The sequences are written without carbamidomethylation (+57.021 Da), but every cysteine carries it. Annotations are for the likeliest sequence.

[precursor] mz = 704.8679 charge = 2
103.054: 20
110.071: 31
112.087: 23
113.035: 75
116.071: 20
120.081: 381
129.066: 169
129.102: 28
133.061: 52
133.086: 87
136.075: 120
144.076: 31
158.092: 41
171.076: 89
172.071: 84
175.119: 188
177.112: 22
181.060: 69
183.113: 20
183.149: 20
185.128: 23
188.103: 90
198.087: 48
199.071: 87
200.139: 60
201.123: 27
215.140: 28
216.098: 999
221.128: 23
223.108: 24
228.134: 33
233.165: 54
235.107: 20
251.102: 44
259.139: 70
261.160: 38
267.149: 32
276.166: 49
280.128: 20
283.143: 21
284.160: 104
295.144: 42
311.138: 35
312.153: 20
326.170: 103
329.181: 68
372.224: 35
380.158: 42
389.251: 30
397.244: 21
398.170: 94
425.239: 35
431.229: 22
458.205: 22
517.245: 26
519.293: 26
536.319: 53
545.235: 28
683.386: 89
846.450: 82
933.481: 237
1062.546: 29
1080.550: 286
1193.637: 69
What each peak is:
175.119,y1 +R
276.166,y2 +T
389.251,y3 +L
536.319,y4 +F
683.386,y5 +F
846.450,y6 +Y
933.481,y7 +S
1080.550,y8 +F
1193.637,y9 +I
216.098,b2 +TN
329.181,b3 +I
158.092,y1-NH3
259.139,y2-NH3
372.224,y3-NH3
519.293,y4-NH3
1062.546,y8-H2O
198.087,b2-H2O
199.071,b2-NH3
312.153,b3-NH3
188.103,a2
200.139,internal NI-CO
215.140,internal LT
223.108,internal SY-CO
228.134,internal NI
233.165,internal IF-CO
235.107,internal FS
251.102,internal SY
261.160,internal IF
267.149,internal FF-CO
283.143,internal YF-CO
295.144,internal FF
311.138,internal YF
380.158,internal FSY-H2O
398.170,internal FSY
458.205,internal YFF
545.235,internal FSYF
112.087,immonium R-NH3
120.081,immonium F
136.075,immonium Y
Interpretation: TNIFSYFFLTR
Estimated confidence: 0.99
PTMs: none | Elemental formula: C69H97N15O17 | Calculated mass: 1407.7187 Da | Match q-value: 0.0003

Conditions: The enzyme used for digestion was trypsin. The spectra were recorded with HCD fragmentation.